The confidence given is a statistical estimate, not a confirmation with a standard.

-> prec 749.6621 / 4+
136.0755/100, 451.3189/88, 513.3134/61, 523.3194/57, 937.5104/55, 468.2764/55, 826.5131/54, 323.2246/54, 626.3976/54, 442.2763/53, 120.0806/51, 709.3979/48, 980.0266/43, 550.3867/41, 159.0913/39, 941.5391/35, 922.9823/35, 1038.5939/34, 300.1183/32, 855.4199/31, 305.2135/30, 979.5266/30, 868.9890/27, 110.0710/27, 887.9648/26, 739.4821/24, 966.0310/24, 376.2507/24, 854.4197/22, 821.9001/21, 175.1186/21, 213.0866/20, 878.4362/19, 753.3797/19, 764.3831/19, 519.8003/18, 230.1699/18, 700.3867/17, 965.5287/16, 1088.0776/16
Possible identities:
  (+304.21)-AFWLDVSHN(+0.98)RLEALPN(+0.98)SLLAPLGR	probable, 90%
Mods: a TMTpro tag on the N-terminus, deamidation on N9 and deamidation on N16
Chemical formula: C131[13C]7H216N34[15N]2O38
Matched intensity: 58%
Bonds covered: 13 of 23
Protein's organism: Homo sapiens
Annotation: 175.12 y1, 442.28 y4, 513.31 y5, 626.40 y6, 739.48 y7, 826.51 y8, 941.54 y9, 1038.59 y10, 519.80 y10^2+, 376.25 b1, 523.32 b2, 709.40 b3, 937.51 b5, 922.98 b13^2+, 979.53 b14^2+, 213.09 int(PN(+0.98)), 300.12 int(PN(+0.98)S), 110.07 H immonium, 120.08 F immonium, 159.09 W immonium, 305.21 whole tag, 980.03 b14^2+ isotope

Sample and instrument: The specimen is from Homo sapiens. enzyme=trypsin. Data were collected with HCD fragmentation on Orbitrap Exploris 480.